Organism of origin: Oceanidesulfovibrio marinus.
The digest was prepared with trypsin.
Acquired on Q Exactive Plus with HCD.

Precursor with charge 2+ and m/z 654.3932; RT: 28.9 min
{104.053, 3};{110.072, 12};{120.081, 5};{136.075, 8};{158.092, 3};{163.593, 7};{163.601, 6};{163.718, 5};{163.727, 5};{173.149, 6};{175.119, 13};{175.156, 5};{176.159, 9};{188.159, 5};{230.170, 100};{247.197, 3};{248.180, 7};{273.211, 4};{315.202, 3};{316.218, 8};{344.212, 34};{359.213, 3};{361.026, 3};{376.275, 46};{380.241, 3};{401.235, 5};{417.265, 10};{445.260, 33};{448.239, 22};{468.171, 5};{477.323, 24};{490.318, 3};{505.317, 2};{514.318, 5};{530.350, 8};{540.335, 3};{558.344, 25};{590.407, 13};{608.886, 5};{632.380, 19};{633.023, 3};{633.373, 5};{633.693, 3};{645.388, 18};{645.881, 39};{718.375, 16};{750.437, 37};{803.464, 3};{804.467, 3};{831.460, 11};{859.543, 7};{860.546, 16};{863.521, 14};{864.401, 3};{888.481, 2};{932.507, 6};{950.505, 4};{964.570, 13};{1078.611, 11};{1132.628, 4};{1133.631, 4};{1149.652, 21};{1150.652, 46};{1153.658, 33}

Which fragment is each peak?
230.170,tag ion
316.218,a1
344.212,b1
376.275,y1
417.265,a2
445.260,b2
477.323,y2
530.350,a3
540.335,b3-18
558.344,b3
590.407,y3
645.388,precursor-18(2+)
645.881,precursor-17(2+)
718.375,b4
750.437,y4
803.464,a5
831.460,b5
863.521,y5
932.507,b6
964.570,y6

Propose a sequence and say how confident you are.
1. [+229.1629]-NTIC[+57.0215]LTK[+229.1629] (prob. 99%)

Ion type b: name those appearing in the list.
b1, b2, b3, b4, b5 and b6.

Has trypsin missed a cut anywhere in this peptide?
Zero.